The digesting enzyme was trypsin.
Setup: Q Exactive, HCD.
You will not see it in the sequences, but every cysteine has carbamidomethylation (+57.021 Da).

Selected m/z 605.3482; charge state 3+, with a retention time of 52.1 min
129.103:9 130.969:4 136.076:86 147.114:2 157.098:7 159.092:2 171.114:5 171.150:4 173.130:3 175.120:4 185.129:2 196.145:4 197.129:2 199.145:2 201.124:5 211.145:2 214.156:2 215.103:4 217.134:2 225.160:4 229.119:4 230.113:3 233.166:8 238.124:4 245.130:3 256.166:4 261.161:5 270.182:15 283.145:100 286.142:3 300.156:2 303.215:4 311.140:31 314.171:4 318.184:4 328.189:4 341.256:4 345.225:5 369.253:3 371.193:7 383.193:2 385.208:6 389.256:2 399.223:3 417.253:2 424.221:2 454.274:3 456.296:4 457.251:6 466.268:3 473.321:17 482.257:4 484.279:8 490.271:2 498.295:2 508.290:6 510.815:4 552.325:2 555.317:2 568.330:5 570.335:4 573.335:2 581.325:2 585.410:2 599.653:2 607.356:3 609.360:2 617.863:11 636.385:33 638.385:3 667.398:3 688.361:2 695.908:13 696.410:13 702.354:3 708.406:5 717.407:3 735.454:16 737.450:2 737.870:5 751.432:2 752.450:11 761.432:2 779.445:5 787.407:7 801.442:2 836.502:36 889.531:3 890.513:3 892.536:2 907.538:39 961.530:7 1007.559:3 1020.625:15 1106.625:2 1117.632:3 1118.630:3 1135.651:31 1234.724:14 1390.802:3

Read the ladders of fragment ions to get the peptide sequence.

Precursor (3+) at m/z 605.3482: neutral mass 1813.023 Da.

y fragments, read from the C-terminus, starting with one water and one proton (19.018):
y1 147.114: +128.096 = K
y2 303.215: +156.101 = R
y4 473.321: +170.106 = perhaps A + V, or G + L/I (order unknown)
y5 636.385: +163.064 = Y
y6 735.454: +99.069 = V
y7 836.502: +101.048 = T
y8 907.538: +71.036 = A
y9 1020.625: +113.087 = L/I
y10 1135.651: +115.026 = D
y11 1234.724: +99.073 = V
y13 1390.802: +156.078 = perhaps G + V (order unknown)
Taking the last y ion from MH+ leaves 423.23 = a gap that this step does not resolve

b series (read from the N-terminus; start 1.007, a proton):
b2 311.140: +310.133 = perhaps F + Y (order unknown)
b3 424.221: +113.081 = L/I

These steps get as far as [gap 310.133]L[gap 156.078]VDLATVY[gap 170.106]RK, leaving the gaps open. I and L are not distinguished.

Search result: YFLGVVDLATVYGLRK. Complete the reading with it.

YF weighs 310.132, for the gap of 310.133.
GV weighs 156.090, for the gap of 156.078.
GL weighs 170.106, for the gap of 170.106.
Whole peptide: calculated 1813.014 Da, measured 1813.023.

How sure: 99%
Labelled peaks: {"y1-18": 129.103, "imm. Y": 136.076, "y1": 147.114, "internal-GV": 157.098, "internal-LG": 171.114, "internal-VV-28": 171.150, "internal-TV-28": 173.130, "internal-LA": 185.129, "internal-VV": 199.145, "internal-TV": 201.124, "internal-VD": 215.103, "internal-DL": 229.119, "internal-FL-28": 233.166, "internal-GVV": 256.166, "internal-FL": 261.161, "internal-LGV": 270.182, "a2": 283.145, "internal-DLA": 300.156, "y2": 303.215, "b2": 311.140, "internal-VVD": 314.171, "internal-FLG": 318.184, "internal-VDL": 328.189, "internal-LGVV": 369.253, "internal-GVVD": 371.193, "internal-VDLA": 399.223, "internal-FLGV": 417.253, "b3": 424.221, "y8^2": 454.274, "y4-17": 456.296, "y4": 473.321, "y9^2": 510.815, "y10^2": 568.330, "y11^2": 617.863, "y5": 636.385, "y12^2": 667.398, "y13^2": 695.908, "y13^2 M+1": 696.410, "y6": 735.454, "y14^2": 752.450, "y7": 836.502, "y8-18": 889.531, "y8-17": 890.513, "y8": 907.538, "y9": 1020.625, "y10-18": 1117.632, "y10-17": 1118.630, "y10": 1135.651, "y11": 1234.724, "y13": 1390.802}